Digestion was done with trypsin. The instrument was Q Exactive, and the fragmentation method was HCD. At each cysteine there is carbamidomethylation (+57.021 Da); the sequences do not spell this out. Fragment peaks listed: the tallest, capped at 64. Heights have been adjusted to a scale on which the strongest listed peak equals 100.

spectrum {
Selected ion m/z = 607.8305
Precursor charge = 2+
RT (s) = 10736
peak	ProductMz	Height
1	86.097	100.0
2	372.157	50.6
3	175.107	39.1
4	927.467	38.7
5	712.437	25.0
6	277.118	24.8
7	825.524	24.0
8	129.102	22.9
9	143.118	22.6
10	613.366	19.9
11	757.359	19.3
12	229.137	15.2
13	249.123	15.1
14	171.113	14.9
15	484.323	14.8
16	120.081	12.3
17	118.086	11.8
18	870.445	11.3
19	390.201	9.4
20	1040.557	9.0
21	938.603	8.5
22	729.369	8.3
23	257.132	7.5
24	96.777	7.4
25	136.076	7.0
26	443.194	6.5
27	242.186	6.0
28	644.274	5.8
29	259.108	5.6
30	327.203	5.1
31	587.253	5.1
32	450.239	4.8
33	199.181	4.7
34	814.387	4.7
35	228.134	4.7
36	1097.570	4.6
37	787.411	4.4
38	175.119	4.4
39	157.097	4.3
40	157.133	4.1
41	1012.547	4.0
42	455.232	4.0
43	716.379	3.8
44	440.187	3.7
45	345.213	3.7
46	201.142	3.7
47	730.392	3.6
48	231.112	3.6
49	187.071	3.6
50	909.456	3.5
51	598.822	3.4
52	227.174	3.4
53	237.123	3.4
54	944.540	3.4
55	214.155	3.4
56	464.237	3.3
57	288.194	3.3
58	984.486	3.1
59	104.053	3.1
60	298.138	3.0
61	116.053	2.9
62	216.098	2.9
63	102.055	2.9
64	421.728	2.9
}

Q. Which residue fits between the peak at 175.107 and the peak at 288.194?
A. Observed 113.087, residue mass 113.084, matched to leucine or isoleucine (L/I).

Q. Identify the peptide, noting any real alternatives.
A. {"SQSHFGLIGLGV": "99%"}

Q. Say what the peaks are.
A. 86.097 [imm(L/I)]; 118.086 [y1]; 120.081 [imm(F)]; 143.118 [internal GL-CO]; 157.097 [y2-H2O]; 171.113 [internal GL]; 175.107 [y2]; 199.181 [internal LI-CO]; 216.098 [b2]; 227.174 [internal LI]; 228.134 [internal GLG]; 288.194 [y3]; 327.203 [y4-H2O]; 345.213 [y4]; 440.187 [b4]; 455.232 [b9-H2O 2+]; 464.237 [b9 2+]; 587.253 [b5]; 598.822 [prec-H2O 2+]; 644.274 [b6]; 729.369 [a7]; 757.359 [b7]; 870.445 [b8]; 909.456 [b9-H2O]; 927.467 [b9]; 1040.557 [b10]; 1097.570 [b11]